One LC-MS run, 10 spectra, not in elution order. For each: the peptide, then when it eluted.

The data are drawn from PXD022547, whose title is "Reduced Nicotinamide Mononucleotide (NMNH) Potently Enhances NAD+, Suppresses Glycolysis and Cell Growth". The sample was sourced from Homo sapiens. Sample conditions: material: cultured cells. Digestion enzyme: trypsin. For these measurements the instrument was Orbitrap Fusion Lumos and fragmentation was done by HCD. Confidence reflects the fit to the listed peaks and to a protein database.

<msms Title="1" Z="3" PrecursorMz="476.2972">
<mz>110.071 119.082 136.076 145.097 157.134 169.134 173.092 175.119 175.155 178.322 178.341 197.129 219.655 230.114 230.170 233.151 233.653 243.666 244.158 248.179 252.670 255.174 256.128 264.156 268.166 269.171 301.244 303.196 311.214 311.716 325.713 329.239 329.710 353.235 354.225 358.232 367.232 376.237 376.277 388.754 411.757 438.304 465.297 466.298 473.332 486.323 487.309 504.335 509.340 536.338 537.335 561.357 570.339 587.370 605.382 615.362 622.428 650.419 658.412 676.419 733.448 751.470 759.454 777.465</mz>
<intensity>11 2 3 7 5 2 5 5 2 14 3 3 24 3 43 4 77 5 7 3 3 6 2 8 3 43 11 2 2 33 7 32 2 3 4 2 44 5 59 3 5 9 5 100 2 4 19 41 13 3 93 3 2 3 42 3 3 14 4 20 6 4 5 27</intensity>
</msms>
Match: [+229.1629]-VHAITATQK[+229.1629] (near certain, 99%)
Fragment assignments: y_1 +K[+229.1629] 376.277 | y_2 +Q 504.335 | y_2++ 252.670 | y_3 +T 605.382 | y_3++ 303.196 | y_4 +A 676.419 | y_5 +T 777.465 | b_1 +[+229.1629]-V 329.239 | b_2 +H 466.298 | b_2++ 233.653 | b_3 +A 537.335 | b_3++ 269.171 | b_4 +I 650.419 | b_4++ 325.713 | b_5 +T 751.470 | b_5++ 376.237 | b_6++ +A 411.757 | y_2-H2O 486.323 | y_2-NH3 487.309 | y_2-NH3++ 244.158 | y_3-H2O 587.370 | y_4-H2O 658.412 | y_4-H2O++ 329.710 | y_5-H2O 759.454 | b_5-H2O++ 367.232 | a_1 301.244 | a_2 438.304 | a_3 509.340 | a_4 622.428 | int(TA-CO) 145.097 | int(TA) 173.092 | int(TQ) 230.114 | imm H 110.071 | tag ion 230.170
Eluted at 28.7 min

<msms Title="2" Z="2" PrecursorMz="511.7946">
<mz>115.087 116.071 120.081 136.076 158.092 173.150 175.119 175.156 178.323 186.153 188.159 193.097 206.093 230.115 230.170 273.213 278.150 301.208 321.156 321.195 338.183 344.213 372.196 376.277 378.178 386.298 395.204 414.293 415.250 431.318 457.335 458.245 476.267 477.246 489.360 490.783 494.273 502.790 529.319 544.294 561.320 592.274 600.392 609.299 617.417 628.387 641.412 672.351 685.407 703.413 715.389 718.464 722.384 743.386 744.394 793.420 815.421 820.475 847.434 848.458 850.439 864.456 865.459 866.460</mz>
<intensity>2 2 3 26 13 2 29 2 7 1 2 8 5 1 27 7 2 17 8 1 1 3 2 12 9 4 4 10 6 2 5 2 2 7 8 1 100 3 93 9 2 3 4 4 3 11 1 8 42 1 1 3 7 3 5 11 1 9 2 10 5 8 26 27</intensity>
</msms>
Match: [+229.1629]-AIDVGYR (near certain, 99%)
Fragment assignments: y_1 +R 175.119 | y_2 +Y 338.183 | y_3 +G 395.204 | y_4 +V 494.273 | y_5 +D 609.299 | y_6 +I 722.384 | b_1 +[+229.1629]-A 301.208 | b_2 +I 414.293 | b_3 +D 529.319 | b_4 +V 628.387 | b_5 +G 685.407 | y_1-NH3 158.092 | y_2-NH3 321.156 | y_3-NH3 378.178 | y_4-NH3 477.246 | y_5-NH3 592.274 | a_1 273.213 | a_2 386.298 | a_4 600.392 | parent-H2O++ 502.790 | imm Y 136.076 | tag ion 230.170
Eluted at 36.3 min

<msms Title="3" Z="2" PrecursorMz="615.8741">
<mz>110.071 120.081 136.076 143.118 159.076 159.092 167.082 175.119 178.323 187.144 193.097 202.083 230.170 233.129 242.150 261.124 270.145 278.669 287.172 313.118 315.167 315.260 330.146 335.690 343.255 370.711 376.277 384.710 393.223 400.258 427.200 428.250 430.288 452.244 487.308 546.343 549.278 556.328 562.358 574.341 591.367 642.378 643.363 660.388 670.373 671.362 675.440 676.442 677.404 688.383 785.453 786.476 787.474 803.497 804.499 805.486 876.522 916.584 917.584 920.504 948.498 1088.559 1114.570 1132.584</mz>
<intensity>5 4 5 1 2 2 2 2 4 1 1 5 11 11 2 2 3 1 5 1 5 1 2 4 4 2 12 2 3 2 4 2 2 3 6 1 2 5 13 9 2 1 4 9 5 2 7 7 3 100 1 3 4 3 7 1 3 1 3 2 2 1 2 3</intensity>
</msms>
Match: SGGLLQLWK[+229.1629] (near certain, 99%)
Fragment assignments: y_1 +K[+229.1629] 376.277 | y_2 +W 562.358 | y_3 +L 675.440 | y_4 +Q 803.497 | y_5 +L 916.584 | b_3 +SGG 202.083 | b_4 +L 315.167 | b_5 +L 428.250 | y_4-NH3 786.476 | a_4 287.172 | a_5 400.258 | imm W 159.092 | tag ion 230.170
Eluted at 68.7 min

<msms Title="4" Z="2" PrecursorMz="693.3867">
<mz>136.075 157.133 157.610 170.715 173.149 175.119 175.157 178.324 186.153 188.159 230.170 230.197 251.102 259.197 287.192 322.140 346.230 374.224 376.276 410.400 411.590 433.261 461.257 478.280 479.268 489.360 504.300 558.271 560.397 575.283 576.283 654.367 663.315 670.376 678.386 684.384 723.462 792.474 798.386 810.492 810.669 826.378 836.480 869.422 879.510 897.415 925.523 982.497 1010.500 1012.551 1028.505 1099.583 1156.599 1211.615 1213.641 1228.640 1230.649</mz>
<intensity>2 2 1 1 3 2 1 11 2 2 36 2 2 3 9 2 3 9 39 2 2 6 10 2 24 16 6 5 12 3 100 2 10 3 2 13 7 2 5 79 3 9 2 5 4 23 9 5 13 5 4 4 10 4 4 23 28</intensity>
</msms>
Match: [+229.1629]-GSSN[+0.9840]SYAIK[+229.1629] (near certain, 99%)
Fragment assignments: y_1 +K[+229.1629] 376.276 | y_2 +I 489.360 | y_3 +A 560.397 | y_4 +Y 723.462 | y_5 +S 810.492 | y_6 +N[+0.9840] 925.523 | y_7 +S 1012.551 | y_8 +S 1099.583 | b_1 +[+229.1629]-G 287.192 | b_2 +S 374.224 | b_3 +S 461.257 | b_4 +N[+0.9840] 576.283 | b_5 +S 663.315 | b_6 +Y 826.378 | b_7 +A 897.415 | b_8 +I 1010.500 | b_4-H2O 558.271 | a_1 259.197 | a_2 346.230 | a_3 433.261 | a_6 798.386 | a_7 869.422 | parent-H2O++ 684.384 | int(SY) 251.102 | int(SYA) 322.140 | imm Y 136.075 | tag ion 230.170
Eluted at 36.8 min

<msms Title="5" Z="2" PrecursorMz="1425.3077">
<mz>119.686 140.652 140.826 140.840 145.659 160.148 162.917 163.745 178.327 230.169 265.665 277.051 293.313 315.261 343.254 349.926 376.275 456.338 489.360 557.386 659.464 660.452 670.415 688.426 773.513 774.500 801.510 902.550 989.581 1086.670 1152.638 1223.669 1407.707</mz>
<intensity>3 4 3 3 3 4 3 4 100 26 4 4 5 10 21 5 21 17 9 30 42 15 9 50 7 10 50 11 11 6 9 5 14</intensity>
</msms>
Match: [+229.1629]-IITMLPTSINAIEAYSGAN[+0.9840]GILK[+229.1629] (very likely, 95%)
Fragment assignments: y_1 +K[+229.1629] 376.275 | y_2 +L 489.360 | y_4 +GI 659.464 | y_7 +GAN[+0.9840] 902.550 | y_8 +S 989.581 | y_9 +Y 1152.638 | b_1 +[+229.1629]-I 343.254 | b_2 +I 456.338 | b_3 +T 557.386 | b_4 +M 688.426 | b_5 +L 801.510 | b_4-H2O 670.415 | a_1 315.261 | a_5 773.513 | tag ion 230.169
Eluted at 106.0 min

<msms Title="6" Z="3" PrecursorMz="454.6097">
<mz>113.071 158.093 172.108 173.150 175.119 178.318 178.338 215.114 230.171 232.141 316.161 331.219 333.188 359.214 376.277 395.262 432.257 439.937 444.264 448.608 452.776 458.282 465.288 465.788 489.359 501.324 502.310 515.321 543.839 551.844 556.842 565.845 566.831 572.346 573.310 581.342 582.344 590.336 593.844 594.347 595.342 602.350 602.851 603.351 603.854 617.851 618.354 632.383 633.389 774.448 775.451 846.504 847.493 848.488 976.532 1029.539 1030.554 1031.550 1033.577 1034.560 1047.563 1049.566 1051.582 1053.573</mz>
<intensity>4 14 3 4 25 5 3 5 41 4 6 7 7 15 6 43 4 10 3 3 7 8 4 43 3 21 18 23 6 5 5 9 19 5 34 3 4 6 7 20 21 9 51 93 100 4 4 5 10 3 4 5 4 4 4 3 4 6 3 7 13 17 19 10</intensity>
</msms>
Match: [+229.1629]-EVDK[+229.1629]VTGR (near certain, 99%)
Fragment assignments: y_1 +R 175.119 | y_2 +G 232.141 | y_3 +T 333.188 | y_4 +V 432.257 | y_5++ +K[+229.1629] 395.262 | y_6++ +D 452.776 | y_7++ +V 502.310 | b_1 +[+229.1629]-E 359.214 | b_2 +V 458.282 | b_3 +D 573.310 | b_4++ +K[+229.1629] 465.788 | b_5++ +V 515.321 | b_6++ +T 565.845 | y_1-NH3 158.093 | y_2-NH3 215.114 | y_3-NH3 316.161 | y_6-NH3++ 444.264 | b_6-H2O++ 556.842 | a_1 331.219 | parent-H2O+++ 448.608 | tag ion 230.171
Eluted at 27.1 min

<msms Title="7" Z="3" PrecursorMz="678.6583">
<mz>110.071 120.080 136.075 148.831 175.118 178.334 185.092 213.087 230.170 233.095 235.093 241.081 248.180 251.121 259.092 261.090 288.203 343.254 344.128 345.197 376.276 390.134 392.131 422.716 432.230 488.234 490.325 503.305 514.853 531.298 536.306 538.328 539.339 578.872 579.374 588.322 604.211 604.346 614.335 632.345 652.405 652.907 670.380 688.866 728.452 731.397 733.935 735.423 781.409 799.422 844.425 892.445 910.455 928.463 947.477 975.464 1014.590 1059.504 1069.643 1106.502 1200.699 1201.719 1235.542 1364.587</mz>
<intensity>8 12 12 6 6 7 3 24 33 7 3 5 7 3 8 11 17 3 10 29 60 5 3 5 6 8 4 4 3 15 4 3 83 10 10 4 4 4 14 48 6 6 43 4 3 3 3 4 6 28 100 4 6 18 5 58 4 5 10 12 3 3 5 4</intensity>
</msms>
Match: [+229.1629]-N[+0.9840]SVTPDMMEEMYK[+229.1629] (near certain, 99%)
Fragment assignments: y_1 +K[+229.1629] 376.276 | y_2 +Y 539.339 | y_3 +M 670.380 | y_4 +E 799.422 | y_5 +E 928.463 | y_6 +M 1059.504 | b_1 +[+229.1629]-N[+0.9840] 345.197 | b_2 +S 432.230 | b_3 +V 531.298 | b_4 +T 632.345 | b_6 +PD 844.425 | b_7 +M 975.464 | b_8 +M 1106.502 | b_9 +E 1235.542 | b_10 +E 1364.587 | y_4-H2O 781.409 | y_5-H2O 910.455 | b_4-H2O 614.335 | a_3 503.305 | a_4 604.346 | int(PD-CO) 185.092 | int(PD) 213.087 | int(ME-CO) 233.095 | int(EE-H2O) 241.081 | int(EE) 259.092 | int(ME) 261.090 | int(PDM) 344.128 | int(MEE) 390.134 | int(MME) 392.131 | int(PDMME) 604.211 | imm Y 136.075 | tag ion 230.170
Eluted at 72.9 min

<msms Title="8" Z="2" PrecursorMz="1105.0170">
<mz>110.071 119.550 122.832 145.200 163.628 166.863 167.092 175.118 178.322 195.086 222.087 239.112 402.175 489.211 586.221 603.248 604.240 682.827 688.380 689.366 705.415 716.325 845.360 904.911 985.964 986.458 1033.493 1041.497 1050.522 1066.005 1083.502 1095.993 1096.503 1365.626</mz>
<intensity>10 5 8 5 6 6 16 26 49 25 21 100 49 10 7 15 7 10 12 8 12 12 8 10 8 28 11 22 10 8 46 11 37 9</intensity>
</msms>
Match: THYSNIEANESEEVRQFR (near certain, 99%)
Fragment assignments: y_1 +R 175.118 | y_5 705.415 | y_8 +SEE 1050.522 | y_11++ +ANE 682.827 | y_16++ 985.964 | b_2 +TH 239.112 | b_3 +Y 402.175 | b_4 +S 489.211 | b_5 +N 603.248 | b_6 +I 716.325 | y_5-NH3 688.380 | y_8-NH3 1033.493 | b_5-NH3 586.221 | parent-H2O++ 1095.993 | parent-NH3++ 1096.503 | imm H 110.071
Eluted at 30.3 min

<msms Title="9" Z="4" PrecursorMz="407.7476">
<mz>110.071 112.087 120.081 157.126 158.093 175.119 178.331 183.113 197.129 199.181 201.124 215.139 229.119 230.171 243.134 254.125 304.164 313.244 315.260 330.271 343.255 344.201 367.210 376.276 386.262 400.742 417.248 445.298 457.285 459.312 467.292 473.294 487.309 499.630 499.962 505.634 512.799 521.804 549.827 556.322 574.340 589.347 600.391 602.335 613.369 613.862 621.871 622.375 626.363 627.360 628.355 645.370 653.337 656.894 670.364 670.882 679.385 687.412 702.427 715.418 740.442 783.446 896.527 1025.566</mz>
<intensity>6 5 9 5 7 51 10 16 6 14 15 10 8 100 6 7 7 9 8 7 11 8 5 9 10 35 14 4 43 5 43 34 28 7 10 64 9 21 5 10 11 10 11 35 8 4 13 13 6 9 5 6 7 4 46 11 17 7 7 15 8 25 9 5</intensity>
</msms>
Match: IDK[+229.1629]ELINRIER (near certain, 99%)
Fragment assignments: y_1 +R 175.119 | y_2 +E 304.164 | y_3 +I 417.248 | y_5++ +NR 344.201 | y_6++ +I 400.742 | y_7++ +L 457.285 | y_8++ +E 521.804 | y_9+++ +K[+229.1629] 467.292 | y_10+++ +D 505.634 | b_2 +ID 229.119 | b_4 +K[+229.1629]E 715.418 | y_1-NH3 158.093 | y_4-NH3 556.322 | y_5-NH3 670.364 | y_6-NH3 783.446 | y_7-NH3 896.527 | y_8-NH3 1025.566 | y_8-H2O++ 512.799 | a_2 201.124 | int(EL-CO) 215.139 | int(EL) 243.134 | int(DK[+229.1629]-CO) 445.298 | int(K[+229.1629]E-CO) 459.312 | int(DK[+229.1629]) 473.294 | int(K[+229.1629]E) 487.309 | int(K[+229.1629]EL) 600.391 | int(DK[+229.1629]E) 602.335 | imm R-NH3 112.087 | tag ion 230.171
Eluted at 38.1 min

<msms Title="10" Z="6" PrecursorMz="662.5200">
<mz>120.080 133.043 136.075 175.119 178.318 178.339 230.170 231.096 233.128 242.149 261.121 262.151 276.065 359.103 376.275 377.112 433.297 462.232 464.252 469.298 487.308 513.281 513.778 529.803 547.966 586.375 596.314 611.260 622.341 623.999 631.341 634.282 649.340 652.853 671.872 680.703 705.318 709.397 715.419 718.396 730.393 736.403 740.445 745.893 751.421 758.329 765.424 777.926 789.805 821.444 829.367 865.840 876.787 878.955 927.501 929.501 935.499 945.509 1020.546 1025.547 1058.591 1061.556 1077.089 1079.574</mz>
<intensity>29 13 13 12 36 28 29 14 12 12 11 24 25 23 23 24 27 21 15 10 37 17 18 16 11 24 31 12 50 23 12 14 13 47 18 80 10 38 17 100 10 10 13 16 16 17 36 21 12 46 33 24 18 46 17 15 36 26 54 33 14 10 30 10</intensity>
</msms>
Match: EK[+229.1629]VETELQGVC[+57.0215]DTVLGLLDSHLIK[+229.1629]EAGDAESR (near certain, 99%)
Fragment assignments: y_1 +R 175.119 | y_2 +S 262.151 | y_4 +AE 462.232 | y_6 +GD 634.282 | y_7 +A 705.318 | y_9++ +K[+229.1629]E 596.314 | y_10++ +I 652.853 | y_11++ +L 709.397 | y_12++ +H 777.926 | y_13++ +S 821.444 | y_13+++ 547.966 | y_14++ +D 878.955 | y_15++ +L 935.499 | y_15+++ 623.999 | y_17++ +GL 1020.546 | y_17+++ 680.703 | y_18++ +L 1077.089 | y_18+++ 718.396 | y_19+++ +V 751.421 | y_22+++ +C[+57.0215]DT 876.787 | b_2 +EK[+229.1629] 487.308 | b_3 +V 586.375 | b_4 +E 715.419 | b_6 +TE 945.509 | b_7 +L 1058.591 | b_7++ 529.803 | b_9++ +QG 622.341 | b_10++ +V 671.872 | b_2-H2O 469.298 | b_6-H2O 927.501 | b_6-H2O++ 464.252 | int(ET) 231.096 | int(LQ) 242.149 | int(C[+57.0215]D) 276.065 | int(C[+57.0215]DT-H2O) 359.103 | int(C[+57.0215]DT) 377.112 | imm C(cam) 133.043 | tag ion 230.170
Eluted at 98.9 min